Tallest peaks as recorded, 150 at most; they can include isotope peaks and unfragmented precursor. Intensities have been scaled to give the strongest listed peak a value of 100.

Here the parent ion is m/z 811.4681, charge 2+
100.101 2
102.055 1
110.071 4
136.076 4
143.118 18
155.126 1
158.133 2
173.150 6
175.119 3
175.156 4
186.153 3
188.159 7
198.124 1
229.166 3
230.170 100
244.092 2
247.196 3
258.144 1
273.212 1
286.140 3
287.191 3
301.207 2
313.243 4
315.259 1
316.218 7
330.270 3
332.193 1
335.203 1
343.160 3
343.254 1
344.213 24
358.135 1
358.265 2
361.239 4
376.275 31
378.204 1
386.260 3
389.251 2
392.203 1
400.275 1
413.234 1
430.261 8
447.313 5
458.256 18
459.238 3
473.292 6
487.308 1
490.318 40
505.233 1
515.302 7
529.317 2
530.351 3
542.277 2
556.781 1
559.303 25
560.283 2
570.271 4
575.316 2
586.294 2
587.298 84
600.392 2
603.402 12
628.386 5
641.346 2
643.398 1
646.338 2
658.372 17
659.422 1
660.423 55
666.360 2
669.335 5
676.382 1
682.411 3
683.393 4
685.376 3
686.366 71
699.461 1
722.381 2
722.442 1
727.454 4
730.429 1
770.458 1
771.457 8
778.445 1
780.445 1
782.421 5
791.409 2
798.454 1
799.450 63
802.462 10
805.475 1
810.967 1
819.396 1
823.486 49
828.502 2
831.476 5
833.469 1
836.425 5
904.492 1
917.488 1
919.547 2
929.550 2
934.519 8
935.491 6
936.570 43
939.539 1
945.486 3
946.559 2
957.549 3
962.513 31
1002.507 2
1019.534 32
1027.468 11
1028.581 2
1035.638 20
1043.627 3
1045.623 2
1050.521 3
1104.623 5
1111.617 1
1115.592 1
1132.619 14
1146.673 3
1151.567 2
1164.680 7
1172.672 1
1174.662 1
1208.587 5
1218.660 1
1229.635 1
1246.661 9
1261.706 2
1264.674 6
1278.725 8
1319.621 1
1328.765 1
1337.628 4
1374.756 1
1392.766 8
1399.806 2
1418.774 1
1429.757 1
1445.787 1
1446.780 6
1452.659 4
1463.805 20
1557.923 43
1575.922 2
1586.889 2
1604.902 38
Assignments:
- y1, 376.28
- y2, 490.32
- y3, 603.40
- y4, 660.42
- y5, 823.49
- y6, 936.57
- y7, 1035.64
- y8, 1164.68
- y9, 1278.73
- b1, 344.21
- b2, 458.26
- b3, 587.30
- b4, 686.37
- b5, 799.45
- b6, 962.51
- b7, 1019.53
- b8, 1132.62
- b9, 1246.66
- y1-H2O, 358.27
- y2-NH3, 473.29
- y4-NH3, 643.40
- y6-NH3, 919.55
- y8-H2O, 1146.67
- y9-NH3, 1261.71
- b3-NH3, 570.27
- b4-NH3, 669.34
- b5-NH3, 782.42
- b6-NH3, 945.49
- b7-NH3, 1002.51
- b8-NH3, 1115.59
- b9-NH3, 1229.64
- a1, 316.22
- a2, 430.26
- a3, 559.30
- a4, 658.37
- a5, 771.46
- a6, 934.52
- a8, 1104.62
- a9, 1218.66
- parent-H2O²⁺, 802.46
- internal-NE, 244.09
- internal-NEV, 343.16
- immonium E, 102.06
- immonium Y, 136.08
- cleaved tag, 230.17
Assignment: [TMT6plex]-NNEVLYGINK[TMT6plex]
Estimated probability: 99%
Runners-up: none found
Precursor error: -1.5 ppm
Intensity explained: 70%
Backbone bonds with an ion: 9 of 9
Protein match: Uncharacterized protein SAV1921 (SAV1921, Q99SW6)
Residues: 47-56
Neutral mass: 1620.922 Da

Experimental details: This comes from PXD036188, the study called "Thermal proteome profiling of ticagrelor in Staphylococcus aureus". The sample analysed here came from Staphylococcus aureus. Sample conditions: tmt mix: ticagrelor doses and temperatures (2D thermal proteome profiling). Digested with trypsin. Spectrometer: Q Exactive.